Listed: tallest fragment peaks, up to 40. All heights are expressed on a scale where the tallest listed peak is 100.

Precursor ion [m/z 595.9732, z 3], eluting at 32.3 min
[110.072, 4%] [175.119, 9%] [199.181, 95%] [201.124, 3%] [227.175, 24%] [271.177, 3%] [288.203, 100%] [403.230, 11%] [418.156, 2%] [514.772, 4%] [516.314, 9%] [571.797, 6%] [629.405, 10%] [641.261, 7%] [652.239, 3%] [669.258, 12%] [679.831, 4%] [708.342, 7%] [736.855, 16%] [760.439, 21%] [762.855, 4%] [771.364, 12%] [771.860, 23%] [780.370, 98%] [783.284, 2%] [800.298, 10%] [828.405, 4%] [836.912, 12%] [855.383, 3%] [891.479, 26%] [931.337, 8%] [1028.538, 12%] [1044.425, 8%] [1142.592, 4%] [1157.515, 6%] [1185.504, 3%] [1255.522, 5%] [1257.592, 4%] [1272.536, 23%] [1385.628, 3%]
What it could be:
  IISGGTDNHMMLIDLR, probability 0.99
Chemical formula: C75H128N22O24S2; Precursor mass error: +3.6 ppm; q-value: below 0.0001; Source protein: Serine hydroxymethyltransferase (glyA, F0R9X8); Precursor neutral mass: 1784.898 Da
Explained peaks: 110.072 -> imm. H | 175.119 -> y1 | 199.181 -> a2 | 201.124 -> int(IS) | 227.175 -> b2 | 271.177 -> y2-17 | 288.203 -> y2 | 403.230 -> y3 | 514.772 -> y8^2+ | 516.314 -> y4 | 571.797 -> y9^2+ | 629.405 -> y5 | 679.831 -> y11^2+ | 708.342 -> y12^2+ | 736.855 -> y13^2+ | 760.439 -> y6 | 771.364 -> y14-18^2+ | 771.860 -> y14-17^2+ | 780.370 -> y14^2+ | 828.405 -> y15-17^2+ | 836.912 -> y15^2+ | 891.479 -> y7 | 1028.538 -> y8 | 1142.592 -> y9 | 1157.515 -> b11

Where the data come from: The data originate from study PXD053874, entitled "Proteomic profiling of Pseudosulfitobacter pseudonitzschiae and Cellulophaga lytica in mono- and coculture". Species listed for the study: Cellulophaga lytica and Pseudosulfitobacter pseudonitzschiae. Sample details: material: cells from agar colonies; medium: RMAR agar (1.2% agar). Enzymatic digestion was performed using trypsin. The mass spectrometer used was Orbitrap Exploris 480, with HCD as the fragmentation method.